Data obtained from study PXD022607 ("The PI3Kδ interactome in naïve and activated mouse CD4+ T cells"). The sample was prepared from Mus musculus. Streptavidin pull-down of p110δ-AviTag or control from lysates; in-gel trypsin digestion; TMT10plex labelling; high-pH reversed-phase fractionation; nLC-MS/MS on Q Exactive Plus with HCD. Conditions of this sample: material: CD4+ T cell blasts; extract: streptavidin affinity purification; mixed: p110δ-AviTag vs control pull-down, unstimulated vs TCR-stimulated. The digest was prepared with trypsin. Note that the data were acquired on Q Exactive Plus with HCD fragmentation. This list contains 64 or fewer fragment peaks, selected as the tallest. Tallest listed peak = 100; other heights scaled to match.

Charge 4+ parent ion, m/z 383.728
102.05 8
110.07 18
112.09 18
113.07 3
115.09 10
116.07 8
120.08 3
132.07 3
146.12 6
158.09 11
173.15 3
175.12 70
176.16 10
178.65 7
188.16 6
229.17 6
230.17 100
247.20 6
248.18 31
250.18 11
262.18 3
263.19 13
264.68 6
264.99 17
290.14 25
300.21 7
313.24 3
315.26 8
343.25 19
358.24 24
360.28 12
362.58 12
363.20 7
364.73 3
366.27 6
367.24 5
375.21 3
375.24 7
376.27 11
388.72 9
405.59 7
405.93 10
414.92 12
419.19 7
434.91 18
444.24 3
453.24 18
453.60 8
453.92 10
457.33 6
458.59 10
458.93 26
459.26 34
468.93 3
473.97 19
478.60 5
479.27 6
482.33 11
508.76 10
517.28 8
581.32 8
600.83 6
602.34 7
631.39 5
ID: [TMT6plex]-LRQEK[TMT6plex]EDR, confident, 99%
Mods: a TMT 6/10/11-plex tag on the N-terminus and a TMT 6/10/11-plex tag on K5
Molecular formula: C59[13C]8H116N18[15N]2O20
Matched intensity: 45%
Backbone bonds with an ion: 7 of 7
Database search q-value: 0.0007
Measured neutral mass: 1530.883 Da
Fragment assignments: 102.05 [Imm-E] | 112.09 [Imm-R-NH3] | 158.09 [y_1-NH3] | 175.12 [y_1] | 230.17 [intact tag] | 250.18 [b_2 2+] | 290.14 [y_2] | 315.26 [a_1] | 343.25 [b_1] | 388.72 [y_4 2+] | 414.92 [b_6 3+] | 419.19 [y_3] | 444.24 [y_5-H2O 2+] | 453.24 [y_5 2+] | 482.33 [b_2-NH3] | 508.76 [y_6-NH3 2+] | 517.28 [y_6 2+] | 602.34 [internal K[TMT6plex]ED]